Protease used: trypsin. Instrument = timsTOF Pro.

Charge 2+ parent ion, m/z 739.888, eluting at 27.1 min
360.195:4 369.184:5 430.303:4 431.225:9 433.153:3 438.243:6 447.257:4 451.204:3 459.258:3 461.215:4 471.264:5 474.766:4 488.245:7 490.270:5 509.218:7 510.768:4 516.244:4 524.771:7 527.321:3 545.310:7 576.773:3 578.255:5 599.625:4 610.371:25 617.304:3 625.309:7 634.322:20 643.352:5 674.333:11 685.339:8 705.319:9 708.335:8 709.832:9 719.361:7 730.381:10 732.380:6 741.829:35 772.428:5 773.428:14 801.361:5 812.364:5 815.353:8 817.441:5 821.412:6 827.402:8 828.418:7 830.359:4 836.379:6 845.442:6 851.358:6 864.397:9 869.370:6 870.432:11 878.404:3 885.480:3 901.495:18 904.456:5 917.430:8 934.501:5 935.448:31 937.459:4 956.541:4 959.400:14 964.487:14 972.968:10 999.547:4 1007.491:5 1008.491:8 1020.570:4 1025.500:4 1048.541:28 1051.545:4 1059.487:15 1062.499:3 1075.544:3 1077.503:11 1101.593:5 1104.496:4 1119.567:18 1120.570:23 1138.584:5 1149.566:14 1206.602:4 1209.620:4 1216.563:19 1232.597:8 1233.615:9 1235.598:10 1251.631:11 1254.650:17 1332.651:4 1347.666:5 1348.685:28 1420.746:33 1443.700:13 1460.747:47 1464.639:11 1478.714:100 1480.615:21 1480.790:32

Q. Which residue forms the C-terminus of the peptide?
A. Leucine or isoleucine, symbol L/I.

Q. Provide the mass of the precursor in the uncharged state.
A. A neutral mass of 1477.761 Da follows from (m/z − 1.00728) × 2.

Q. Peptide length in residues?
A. It has 13 residues.

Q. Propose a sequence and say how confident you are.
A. NIDKYN(+0.98)SVIANNI
Reliability: 85%
Other candidates: none close

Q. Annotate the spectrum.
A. 431.225 -> y4; 471.264 -> b4; 524.771 -> b9 2+; 617.304 -> b11 2+; 634.322 -> b5; 674.333 -> b12 2+; 828.418 -> y8-NH3; 836.379 -> b7; 845.442 -> y8; 917.430 -> b8-H2O; 935.448 -> b8; 1008.491 -> y9; 1048.541 -> b9; 1119.567 -> b10; 1120.570 -> b10 13C; 1233.615 -> b11; 1251.631 -> y11; 1347.666 -> b12

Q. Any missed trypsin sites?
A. It contains 1, located after K4.

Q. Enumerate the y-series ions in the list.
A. y4, y8, y9 and y11.